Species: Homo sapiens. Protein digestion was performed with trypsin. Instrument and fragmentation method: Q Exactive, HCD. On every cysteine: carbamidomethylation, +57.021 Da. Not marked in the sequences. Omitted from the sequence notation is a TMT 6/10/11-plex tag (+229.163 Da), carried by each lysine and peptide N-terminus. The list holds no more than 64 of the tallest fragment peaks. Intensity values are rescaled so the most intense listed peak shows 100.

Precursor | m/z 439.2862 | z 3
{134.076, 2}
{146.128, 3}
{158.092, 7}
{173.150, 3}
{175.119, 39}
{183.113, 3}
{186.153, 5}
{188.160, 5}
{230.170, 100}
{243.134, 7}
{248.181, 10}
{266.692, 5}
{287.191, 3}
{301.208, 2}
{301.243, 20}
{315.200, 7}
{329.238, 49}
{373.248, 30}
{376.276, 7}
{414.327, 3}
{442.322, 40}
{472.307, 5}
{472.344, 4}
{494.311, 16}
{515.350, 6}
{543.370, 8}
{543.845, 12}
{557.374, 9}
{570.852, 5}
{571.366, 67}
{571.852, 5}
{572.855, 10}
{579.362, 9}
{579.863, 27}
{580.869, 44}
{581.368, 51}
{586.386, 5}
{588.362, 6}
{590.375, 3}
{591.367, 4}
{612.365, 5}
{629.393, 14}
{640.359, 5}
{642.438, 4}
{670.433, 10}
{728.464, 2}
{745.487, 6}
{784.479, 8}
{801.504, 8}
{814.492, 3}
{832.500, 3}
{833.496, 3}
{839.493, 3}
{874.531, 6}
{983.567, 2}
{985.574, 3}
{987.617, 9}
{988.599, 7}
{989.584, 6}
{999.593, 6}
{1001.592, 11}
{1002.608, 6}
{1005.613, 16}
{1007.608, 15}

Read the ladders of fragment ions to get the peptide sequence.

A precursor at m/z 439.2862 with charge 3+ means a neutral mass of 1314.837 Da.

Here is the y series, read from the C-terminus and starting from water plus a proton (19.018):
y1 175.119: +156.101 = R
y 745.487: +570.368 = a stretch that the mass alone does not identify
y 874.531: +129.044 = E
y 987.617: +113.086 = L/I
MH+ minus the last y ion: 328.23 = V with the terminal +229.16

The b ions, taken from the N-terminus, build up from a proton (1.007):
b1 329.238: +328.231 = V with the terminal +229.16
b2 442.322: +113.084 = L/I
b3 571.366: +129.044 = E
b5 784.479: +213.113 = a gap that fits G + R, or N + V (order open)
Final b -> MH+ less water: 513.35 = a gap that fits K(+229.16) + R (order open)

b 784.479 plus y 175.119 differs from the neutral mass plus two protons by 357.25 = K(+229.16)

These singly charged ions give only part of the sequence: VLE[213.113]KR. L is written for L/I.

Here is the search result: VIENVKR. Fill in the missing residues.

NV weighs 213.111, for the gap of 213.113.
Whole peptide: calculated 1314.839 Da, measured 1314.837.

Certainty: 90%
Not ruled out: VIEVNKR [5%]
Fragment matches under the best match: 158.092 = y1-NH3, 175.119 = y1, 230.170 = intact tag, 266.692 = y2++, 301.243 = a1, 329.238 = b1, 373.248 = y4++, 414.327 = a2, 442.322 = b2, 494.311 = y6++, 515.350 = y2-NH3, 543.370 = a3, 571.366 = b3, 728.464 = y4-NH3, 745.487 = y4, 784.479 = b5, 874.531 = y5, 987.617 = y6